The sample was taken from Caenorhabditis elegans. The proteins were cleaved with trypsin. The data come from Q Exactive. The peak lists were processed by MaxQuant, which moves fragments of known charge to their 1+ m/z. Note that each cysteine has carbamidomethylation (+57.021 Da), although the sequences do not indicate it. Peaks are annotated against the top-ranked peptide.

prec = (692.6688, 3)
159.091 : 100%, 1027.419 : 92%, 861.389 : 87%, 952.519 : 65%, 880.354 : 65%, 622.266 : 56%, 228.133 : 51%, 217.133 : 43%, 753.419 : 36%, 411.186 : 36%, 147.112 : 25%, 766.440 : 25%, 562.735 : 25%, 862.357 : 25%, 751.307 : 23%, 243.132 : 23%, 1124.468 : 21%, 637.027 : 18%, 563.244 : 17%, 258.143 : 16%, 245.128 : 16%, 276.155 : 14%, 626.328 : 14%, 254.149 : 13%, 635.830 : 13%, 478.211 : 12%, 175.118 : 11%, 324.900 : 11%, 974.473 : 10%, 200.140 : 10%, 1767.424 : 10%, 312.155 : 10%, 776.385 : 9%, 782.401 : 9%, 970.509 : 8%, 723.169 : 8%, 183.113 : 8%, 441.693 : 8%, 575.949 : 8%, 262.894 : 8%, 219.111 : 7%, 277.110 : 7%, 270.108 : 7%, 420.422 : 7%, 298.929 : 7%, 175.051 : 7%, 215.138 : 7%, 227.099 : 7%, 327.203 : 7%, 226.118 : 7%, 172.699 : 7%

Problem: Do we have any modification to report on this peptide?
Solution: No, there is none to report.

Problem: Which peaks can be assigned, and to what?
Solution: imm. W = 159.091 | y9 = 1027.419 | b8 = 952.519 | y8 = 880.354 | y6 = 622.266 | b2 = 228.133 | int(PF-CO) = 217.133 | y1 = 147.112 | b7 = 766.440 | y10++ = 562.735 | y7 = 751.307 | y10 = 1124.468 | y2-H2O = 258.143 | int(PF) = 245.128 | y2 = 276.155 | y4 = 478.211 | a2 = 200.140 | int(PVD) = 312.155 | b3 = 327.203

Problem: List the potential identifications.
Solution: INVKPVDWPFEEGSSDEK, very high

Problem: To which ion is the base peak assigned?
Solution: At m/z 159.091 the ion is imm. W, which denotes the immonium ion of tryptophan.

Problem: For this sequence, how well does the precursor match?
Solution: The error is -0.1 ppm relative to the theoretical m/z of 692.6689.